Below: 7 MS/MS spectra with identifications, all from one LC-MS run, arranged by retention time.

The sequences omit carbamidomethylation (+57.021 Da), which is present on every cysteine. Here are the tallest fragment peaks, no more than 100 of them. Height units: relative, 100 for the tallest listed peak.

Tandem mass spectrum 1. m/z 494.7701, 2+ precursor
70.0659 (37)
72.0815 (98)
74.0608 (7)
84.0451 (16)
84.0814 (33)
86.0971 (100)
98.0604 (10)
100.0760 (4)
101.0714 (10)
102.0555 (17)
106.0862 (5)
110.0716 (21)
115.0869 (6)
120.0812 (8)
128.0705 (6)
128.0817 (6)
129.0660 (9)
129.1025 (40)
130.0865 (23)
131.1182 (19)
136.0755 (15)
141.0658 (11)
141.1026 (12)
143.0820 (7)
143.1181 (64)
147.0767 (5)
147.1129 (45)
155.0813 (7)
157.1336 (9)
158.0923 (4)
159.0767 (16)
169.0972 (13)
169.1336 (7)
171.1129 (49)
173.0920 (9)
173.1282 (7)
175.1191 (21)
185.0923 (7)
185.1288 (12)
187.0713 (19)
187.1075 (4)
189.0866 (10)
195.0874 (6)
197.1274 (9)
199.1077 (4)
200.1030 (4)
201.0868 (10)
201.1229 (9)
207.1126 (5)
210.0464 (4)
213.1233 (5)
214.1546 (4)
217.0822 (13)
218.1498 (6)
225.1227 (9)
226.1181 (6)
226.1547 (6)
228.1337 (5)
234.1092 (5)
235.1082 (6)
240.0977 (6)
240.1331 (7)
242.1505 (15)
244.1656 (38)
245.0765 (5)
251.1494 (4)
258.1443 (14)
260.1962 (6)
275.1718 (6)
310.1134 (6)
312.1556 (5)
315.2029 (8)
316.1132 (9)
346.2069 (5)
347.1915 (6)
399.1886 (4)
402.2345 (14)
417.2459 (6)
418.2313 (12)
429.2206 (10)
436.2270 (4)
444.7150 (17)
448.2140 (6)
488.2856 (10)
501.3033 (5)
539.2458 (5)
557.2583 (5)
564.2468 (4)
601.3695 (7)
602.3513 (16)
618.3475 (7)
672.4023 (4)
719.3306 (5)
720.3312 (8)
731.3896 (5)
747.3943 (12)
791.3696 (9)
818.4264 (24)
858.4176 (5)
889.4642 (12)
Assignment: LQETVAAEK
P(correct): 98%
Error: +2.0 ppm
Order not shown by the fragments: L1-Q2, T4-V5, A7-E8
Matched peaks:
y1	147.1129
y3	347.1915
y4	418.2313
y6	618.3475
y7	747.3943
b2	242.1505
y1-H2O	129.1025
y1-NH3	130.0865
y2-H2O	258.1443
y8-NH3	858.4176
y8-H2O++	429.2206
b2-NH3	225.1227
a2	214.1546
immonium V	72.0815
immonium T	74.0608
immonium E-H2O	84.0451
immonium K-NH3	84.0814
immonium L/I	86.0971
immonium Q	101.0714
immonium E	102.0555

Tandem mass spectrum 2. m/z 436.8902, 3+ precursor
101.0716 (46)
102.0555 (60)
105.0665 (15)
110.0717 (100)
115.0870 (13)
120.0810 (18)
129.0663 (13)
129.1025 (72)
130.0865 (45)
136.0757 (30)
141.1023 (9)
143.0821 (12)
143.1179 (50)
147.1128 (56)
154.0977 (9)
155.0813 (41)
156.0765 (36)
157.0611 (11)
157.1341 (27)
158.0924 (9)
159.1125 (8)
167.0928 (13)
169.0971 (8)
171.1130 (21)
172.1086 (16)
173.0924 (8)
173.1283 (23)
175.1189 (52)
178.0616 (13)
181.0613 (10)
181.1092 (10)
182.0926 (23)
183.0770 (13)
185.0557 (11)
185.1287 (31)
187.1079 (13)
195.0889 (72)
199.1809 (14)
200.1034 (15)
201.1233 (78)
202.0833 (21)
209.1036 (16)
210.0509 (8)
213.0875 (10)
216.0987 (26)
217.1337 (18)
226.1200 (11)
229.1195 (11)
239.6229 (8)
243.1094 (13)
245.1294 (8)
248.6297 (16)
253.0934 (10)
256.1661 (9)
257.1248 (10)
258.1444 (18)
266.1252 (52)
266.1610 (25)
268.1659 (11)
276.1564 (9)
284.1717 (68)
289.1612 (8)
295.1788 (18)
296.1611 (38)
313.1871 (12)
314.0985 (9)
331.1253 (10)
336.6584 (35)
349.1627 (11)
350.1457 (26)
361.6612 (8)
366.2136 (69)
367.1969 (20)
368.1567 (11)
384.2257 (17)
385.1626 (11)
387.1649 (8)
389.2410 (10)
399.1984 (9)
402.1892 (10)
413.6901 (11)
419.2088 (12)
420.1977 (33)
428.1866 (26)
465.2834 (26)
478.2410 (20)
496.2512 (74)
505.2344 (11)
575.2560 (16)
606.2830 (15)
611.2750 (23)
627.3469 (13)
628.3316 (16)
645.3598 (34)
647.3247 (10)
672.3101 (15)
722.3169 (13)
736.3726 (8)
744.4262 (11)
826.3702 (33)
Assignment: QALAVSQDPDHK
P(correct): 99%
Error: +1.4 ppm
Order not shown by the fragments: Q1-A2, S6-Q7
Matched peaks:
y1	147.1128
y2	284.1717
y3	399.1984
y4	496.2512
y4++	248.6297
y5	611.2750
y7	826.3702
y7++	413.6901
b2	200.1034
b3	313.1871
b4	384.2257
y1-H2O	129.1025
y1-NH3	130.0865
y2-H2O	266.1610
y4-H2O	478.2410
y4-H2O++	239.6229
y6-NH3	722.3169
y6-NH3++	361.6612
b2-H2O	182.0926
b2-NH3	183.0770
b3-H2O	295.1788
b3-NH3	296.1611
b4-H2O	366.2136
b4-NH3	367.1969
b5-H2O	465.2834
a1	101.0716
a2	172.1086
int. ALA	256.1661
int. AVS	258.1444
int. SQD	331.1253
int. PDH	350.1457
immonium H	110.0717

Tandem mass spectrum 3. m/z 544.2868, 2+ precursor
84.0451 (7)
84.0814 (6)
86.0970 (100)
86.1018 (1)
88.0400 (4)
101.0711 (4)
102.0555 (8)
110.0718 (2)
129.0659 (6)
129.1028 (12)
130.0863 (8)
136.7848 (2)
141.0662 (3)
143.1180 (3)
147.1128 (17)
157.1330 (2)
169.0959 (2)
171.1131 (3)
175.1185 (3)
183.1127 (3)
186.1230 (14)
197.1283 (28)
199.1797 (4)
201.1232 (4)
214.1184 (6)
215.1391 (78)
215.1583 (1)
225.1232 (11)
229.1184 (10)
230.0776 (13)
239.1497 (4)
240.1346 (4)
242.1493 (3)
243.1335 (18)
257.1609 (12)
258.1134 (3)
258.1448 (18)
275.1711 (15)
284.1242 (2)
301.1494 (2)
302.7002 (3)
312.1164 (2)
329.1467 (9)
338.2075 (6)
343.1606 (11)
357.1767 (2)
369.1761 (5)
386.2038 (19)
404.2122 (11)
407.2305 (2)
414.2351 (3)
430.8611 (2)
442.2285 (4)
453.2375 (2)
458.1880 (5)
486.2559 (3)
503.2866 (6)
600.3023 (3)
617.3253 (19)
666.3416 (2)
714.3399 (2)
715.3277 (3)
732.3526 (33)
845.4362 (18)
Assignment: ELLDNVEQK
P(correct): 99%
Error: +3.1 ppm
Order not shown by the fragments: E1-L2
Matched peaks:
y1	147.1128
y2	275.1711
y3	404.2122
y4	503.2866
y5	617.3253
y6	732.3526
y7	845.4362
b2	243.1335
y1-H2O	129.1028
y1-NH3	130.0863
y2-H2O	257.1609
y2-NH3	258.1448
y3-H2O	386.2038
y4-NH3	486.2559
y5-NH3	600.3023
y6-H2O	714.3399
y6-NH3	715.3277
b2-H2O	225.1232
b3-H2O	338.2075
b4-H2O	453.2375
b6-H2O	666.3416
a1	102.0555
a2	215.1391
int. NV-CO	186.1230
int. LD-CO	201.1232
int. NV	214.1184
int. LD	229.1184
int. DN	230.0776
int. DNV	329.1467
int. LDN	343.1606
int. VEQ	357.1767
int. LDNV	442.2285
int. DNVE	458.1880
immonium E-H2O	84.0451
immonium K-NH3	84.0814
immonium L/I	86.0970
immonium D	88.0400
immonium Q	101.0711

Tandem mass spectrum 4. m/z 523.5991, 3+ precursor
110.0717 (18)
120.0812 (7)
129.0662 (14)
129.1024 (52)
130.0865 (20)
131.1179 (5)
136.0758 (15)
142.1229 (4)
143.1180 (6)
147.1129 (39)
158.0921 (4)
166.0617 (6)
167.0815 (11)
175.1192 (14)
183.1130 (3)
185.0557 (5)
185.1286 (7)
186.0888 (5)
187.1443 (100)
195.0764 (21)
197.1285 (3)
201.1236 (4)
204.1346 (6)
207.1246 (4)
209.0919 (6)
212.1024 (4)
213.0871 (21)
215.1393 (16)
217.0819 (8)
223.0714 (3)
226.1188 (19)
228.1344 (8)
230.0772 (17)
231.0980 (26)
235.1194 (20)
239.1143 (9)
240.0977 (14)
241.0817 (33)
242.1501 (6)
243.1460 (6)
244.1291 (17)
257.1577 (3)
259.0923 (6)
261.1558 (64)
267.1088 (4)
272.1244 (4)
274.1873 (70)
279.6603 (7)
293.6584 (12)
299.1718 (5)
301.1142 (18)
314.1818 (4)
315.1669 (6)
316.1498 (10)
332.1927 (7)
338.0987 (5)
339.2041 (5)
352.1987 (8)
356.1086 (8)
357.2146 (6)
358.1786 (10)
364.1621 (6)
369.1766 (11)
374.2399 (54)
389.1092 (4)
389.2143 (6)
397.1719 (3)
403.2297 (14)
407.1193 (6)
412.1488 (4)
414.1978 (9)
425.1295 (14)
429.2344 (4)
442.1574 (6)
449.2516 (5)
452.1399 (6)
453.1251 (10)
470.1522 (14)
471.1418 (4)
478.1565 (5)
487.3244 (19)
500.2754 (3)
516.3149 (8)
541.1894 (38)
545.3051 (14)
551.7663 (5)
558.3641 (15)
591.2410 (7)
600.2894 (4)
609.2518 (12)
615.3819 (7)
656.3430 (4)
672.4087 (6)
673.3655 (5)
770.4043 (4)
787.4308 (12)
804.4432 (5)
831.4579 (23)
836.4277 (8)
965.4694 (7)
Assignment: QQIPHEYQGVDVR
P(correct): 99%
Error: +0.7 ppm
Order not shown by the fragments: Q1-I3, G9-V10
Matched peaks:
y1	175.1192
y2	274.1873
y3	389.2143
y5	545.3051
y6	673.3655
y7	836.4277
y8	965.4694
y9++	551.7663
y10++	600.2894
y1-NH3	158.0921
y2-NH3	257.1577
y6-NH3	656.3430
b2-H2O	239.1143
b2-NH3	240.0977
b3-H2O	352.1987
b4-H2O	449.2516
b5-H2O++	293.6584
b6-H2O++	358.1786
immonium H	110.0717
immonium Y	136.0758

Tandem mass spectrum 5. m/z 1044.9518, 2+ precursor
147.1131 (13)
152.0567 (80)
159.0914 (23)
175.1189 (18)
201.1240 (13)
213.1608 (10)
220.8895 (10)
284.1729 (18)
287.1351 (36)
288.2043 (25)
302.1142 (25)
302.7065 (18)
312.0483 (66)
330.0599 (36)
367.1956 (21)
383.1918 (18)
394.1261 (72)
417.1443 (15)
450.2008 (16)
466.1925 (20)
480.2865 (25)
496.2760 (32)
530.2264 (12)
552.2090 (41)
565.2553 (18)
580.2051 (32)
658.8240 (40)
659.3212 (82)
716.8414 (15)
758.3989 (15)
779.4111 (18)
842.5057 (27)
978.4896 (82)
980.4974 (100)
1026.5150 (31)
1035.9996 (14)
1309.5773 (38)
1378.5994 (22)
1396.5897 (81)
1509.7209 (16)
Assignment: YDDWISGDNEDGSHTIHK
P(correct): 90%
Error: +3.3 ppm
Order not shown by the fragments: Y1-D3, I5-S6, G7-D11, G12-I16
Matched peaks:
y1	147.1131
y2	284.1729
y7	779.4111
y12	1309.5773
b3	394.1261
b4	580.2051
y13-H2O	1378.5994
a4	552.2090
int. DDW	417.1443
int. DDWI	530.2264
immonium W	159.0914

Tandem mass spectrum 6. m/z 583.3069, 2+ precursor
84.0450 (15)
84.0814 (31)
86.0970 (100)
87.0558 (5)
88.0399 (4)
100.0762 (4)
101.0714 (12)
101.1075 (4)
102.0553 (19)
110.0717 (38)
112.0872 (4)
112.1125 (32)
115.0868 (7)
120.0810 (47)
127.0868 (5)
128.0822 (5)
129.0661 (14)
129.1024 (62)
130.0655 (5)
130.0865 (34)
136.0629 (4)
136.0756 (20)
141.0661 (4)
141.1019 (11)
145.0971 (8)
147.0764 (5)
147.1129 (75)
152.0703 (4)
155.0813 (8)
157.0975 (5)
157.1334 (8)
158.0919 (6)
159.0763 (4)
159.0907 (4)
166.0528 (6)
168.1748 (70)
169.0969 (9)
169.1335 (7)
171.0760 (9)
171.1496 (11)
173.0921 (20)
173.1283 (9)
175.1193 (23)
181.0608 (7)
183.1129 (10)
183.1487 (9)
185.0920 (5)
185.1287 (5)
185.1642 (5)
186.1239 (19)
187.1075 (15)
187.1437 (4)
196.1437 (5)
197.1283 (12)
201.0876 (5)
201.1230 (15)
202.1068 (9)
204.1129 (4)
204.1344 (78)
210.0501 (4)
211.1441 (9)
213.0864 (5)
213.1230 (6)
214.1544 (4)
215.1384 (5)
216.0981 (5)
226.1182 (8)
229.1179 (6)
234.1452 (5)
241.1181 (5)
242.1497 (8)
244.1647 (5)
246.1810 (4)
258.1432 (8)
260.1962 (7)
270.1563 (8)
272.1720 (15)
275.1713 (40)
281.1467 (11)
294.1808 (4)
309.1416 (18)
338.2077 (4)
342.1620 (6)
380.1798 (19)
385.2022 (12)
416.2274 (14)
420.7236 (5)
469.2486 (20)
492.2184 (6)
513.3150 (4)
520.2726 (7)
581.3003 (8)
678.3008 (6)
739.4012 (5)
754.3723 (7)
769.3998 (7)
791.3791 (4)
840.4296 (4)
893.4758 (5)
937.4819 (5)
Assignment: LDPAHADWIK
P(correct): 90%
Error: +5.6 ppm
Order not shown by the fragments: L1-D2, H5-W8
Matched peaks:
y1	147.1129
y2	260.1962
y6	769.3998
y6++	385.2022
y7	840.4296
y7++	420.7236
y8	937.4819
y8++	469.2486
b2	229.1179
y1-H2O	129.1024
y1-NH3	130.0865
a2	201.1230
int. PAHAD	492.2184
int. PAHADW	678.3008
immonium K-NH3	84.0814
immonium L/I	86.0970
immonium D	88.0399
immonium K	101.1075
immonium H	110.0717
immonium W	159.0907

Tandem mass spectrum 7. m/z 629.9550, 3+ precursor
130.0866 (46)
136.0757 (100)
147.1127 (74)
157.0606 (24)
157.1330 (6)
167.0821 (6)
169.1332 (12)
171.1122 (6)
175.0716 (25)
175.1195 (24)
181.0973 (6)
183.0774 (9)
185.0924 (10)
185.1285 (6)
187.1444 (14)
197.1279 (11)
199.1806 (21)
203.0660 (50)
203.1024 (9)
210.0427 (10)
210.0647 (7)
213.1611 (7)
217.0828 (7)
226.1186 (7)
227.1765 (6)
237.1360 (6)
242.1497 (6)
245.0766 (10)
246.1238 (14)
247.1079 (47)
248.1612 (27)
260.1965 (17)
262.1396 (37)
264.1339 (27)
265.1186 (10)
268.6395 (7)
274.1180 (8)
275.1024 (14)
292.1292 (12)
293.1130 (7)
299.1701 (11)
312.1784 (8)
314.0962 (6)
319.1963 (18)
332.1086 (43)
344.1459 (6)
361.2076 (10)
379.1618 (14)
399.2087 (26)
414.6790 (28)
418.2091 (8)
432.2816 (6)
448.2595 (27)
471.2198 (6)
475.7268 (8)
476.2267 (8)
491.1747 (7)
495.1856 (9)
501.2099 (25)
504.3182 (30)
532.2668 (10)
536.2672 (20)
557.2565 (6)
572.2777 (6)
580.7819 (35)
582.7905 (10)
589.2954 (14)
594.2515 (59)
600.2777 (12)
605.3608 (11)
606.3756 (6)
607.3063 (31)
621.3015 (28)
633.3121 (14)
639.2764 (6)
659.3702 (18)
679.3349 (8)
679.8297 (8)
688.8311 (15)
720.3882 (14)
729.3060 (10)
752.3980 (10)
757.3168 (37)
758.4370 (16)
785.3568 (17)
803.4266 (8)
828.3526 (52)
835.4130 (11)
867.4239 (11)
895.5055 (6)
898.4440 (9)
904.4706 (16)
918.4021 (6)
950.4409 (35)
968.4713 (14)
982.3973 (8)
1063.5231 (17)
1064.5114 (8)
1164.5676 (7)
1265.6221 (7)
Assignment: SDEYQTTIDDLAHSHR
P(correct): 99%
Error: +2.0 ppm
Order not shown by the fragments: S1-D2, Y4-Q5
Matched peaks:
y1	175.1195
y2	312.1784
y3	399.2087
y4	536.2672
y4++	268.6395
y5	607.3063
y6	720.3882
y7	835.4130
y7++	418.2091
y8	950.4409
y8++	475.7268
y9	1063.5231
y9++	532.2668
y10	1164.5676
y10++	582.7905
y11	1265.6221
y11++	633.3121
b2	203.0660
b3	332.1086
y5-H2O	589.2954
y12-NH3++	688.8311
b3-H2O	314.0962
a2	175.0716
int. IDD	344.1459
immonium Y	136.0757
y8++ isotope	476.2267

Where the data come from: Organisms in this study: Caenorhabditis elegans and Homo sapiens. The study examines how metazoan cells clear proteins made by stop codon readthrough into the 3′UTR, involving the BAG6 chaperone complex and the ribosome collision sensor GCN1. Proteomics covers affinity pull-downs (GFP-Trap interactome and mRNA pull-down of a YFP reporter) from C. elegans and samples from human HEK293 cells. The protease here was trypsin. Measured on Q Exactive HF (HCD).